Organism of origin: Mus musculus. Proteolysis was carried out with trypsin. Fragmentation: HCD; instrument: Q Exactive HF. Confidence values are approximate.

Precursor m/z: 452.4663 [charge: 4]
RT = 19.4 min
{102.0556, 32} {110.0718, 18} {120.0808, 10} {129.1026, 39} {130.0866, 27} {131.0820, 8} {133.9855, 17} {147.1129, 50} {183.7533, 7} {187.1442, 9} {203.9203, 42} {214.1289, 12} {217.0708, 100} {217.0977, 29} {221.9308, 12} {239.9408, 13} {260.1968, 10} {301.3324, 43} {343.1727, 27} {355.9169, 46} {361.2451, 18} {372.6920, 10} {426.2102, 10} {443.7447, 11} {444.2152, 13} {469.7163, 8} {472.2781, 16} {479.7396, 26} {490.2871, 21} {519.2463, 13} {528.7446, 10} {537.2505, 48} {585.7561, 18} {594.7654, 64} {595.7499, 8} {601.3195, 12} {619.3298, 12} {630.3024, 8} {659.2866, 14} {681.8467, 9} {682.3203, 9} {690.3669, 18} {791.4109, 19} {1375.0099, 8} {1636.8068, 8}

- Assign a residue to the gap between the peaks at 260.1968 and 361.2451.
  The step is 101.0483; threonine (T) has residue mass 101.0477 and matches it.

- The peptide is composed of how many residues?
  Length: 16 residues.

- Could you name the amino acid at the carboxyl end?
  K = lysine.

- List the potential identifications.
  1. RGETSGRVDDN(+0.98)EETIK - almost certain, 99%

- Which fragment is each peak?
  594.7654 → b(11)²⁺
147.1129 → y(1)
537.2505 → b(10)²⁺
129.1026 → y(1)-H2O
102.0556 → Imm-E
130.0866 → y(1)-NH3
343.1727 → b(3)
479.7396 → b(9)²⁺
490.2871 → y(4)
585.7561 → b(11)-H2O²⁺
361.2451 → y(3)
472.2781 → y(4)-H2O
659.2866 → b(12)²⁺
444.2152 → b(4)
214.1289 → b(2)
619.3298 → y(5)
601.3195 → y(5)-H2O
426.2102 → y(11)³⁺
260.1968 → y(2)
372.6920 → b(7)²⁺
682.3203 → y(12)²⁺

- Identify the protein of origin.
  Adenylate kinase isoenzyme 1 (Ak1, Q9R0Y5), residues 132 to 147.